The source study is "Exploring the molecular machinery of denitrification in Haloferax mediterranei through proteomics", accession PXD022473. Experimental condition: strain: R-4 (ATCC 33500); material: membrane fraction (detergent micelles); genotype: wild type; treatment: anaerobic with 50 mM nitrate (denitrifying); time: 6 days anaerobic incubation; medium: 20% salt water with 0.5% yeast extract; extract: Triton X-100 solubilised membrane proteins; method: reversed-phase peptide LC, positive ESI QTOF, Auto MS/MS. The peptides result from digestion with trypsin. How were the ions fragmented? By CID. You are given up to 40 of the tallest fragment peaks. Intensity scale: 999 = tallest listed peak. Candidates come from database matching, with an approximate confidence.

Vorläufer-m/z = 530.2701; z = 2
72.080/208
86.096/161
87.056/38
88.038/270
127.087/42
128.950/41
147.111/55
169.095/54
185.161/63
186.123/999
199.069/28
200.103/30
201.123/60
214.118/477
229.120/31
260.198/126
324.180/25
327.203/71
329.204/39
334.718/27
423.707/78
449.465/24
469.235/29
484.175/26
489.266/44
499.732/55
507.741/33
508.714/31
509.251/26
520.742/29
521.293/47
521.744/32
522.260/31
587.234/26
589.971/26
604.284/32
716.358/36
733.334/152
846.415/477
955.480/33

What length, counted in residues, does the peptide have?
9 residues.

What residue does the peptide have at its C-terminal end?
K, lysine.

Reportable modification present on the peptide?
Modifications to report: none.

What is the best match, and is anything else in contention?
1) NVIDENDIK, probability 99%

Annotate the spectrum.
{"a2+": 186.123, "y7+": 846.415, "b2+": 214.118, "imm(D)": 88.038, "imm(V)": 72.080, "imm(L/I)": 86.096, "y6+": 733.334, "y2+": 260.198, "y7++": 423.707, "b3+": 327.203, "internal ID-CO": 201.123, "y1+": 147.111, "y4+": 489.266, "a1+": 87.056, "internal ID": 229.120}